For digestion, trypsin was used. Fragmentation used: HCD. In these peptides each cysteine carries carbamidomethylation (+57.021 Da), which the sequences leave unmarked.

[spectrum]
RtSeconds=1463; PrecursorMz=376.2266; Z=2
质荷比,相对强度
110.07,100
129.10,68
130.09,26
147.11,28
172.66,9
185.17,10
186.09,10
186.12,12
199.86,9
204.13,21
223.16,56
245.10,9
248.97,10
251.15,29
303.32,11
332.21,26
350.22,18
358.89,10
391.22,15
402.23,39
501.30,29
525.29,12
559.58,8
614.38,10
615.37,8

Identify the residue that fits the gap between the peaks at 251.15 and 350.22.
The gap comes to 99.07. The residue that fits is valine (V), residue mass 99.07.

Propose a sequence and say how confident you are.
HIVPTGK
Confidence: 0.98

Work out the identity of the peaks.
110.07 = imm(H) | 129.10 = y1-H2O | 130.09 = y1-NH3 | 147.11 = y1 | 186.12 = y2-H2O | 204.13 = y2 | 223.16 = a2 | 251.15 = b2 | 332.21 = b3-H2O | 350.22 = b3 | 402.23 = y4 | 501.30 = y5

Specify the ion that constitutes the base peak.
The ion imm(H) gives the peak at m/z 110.07; it corresponds to the immonium ion of histidine.

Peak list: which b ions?
b2 and b3.

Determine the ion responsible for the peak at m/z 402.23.
The identity of the m/z 402.23 peak is y4: the last 4 residues (PTGK), charge 1+.

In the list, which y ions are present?
y1, y2, y4 and y5.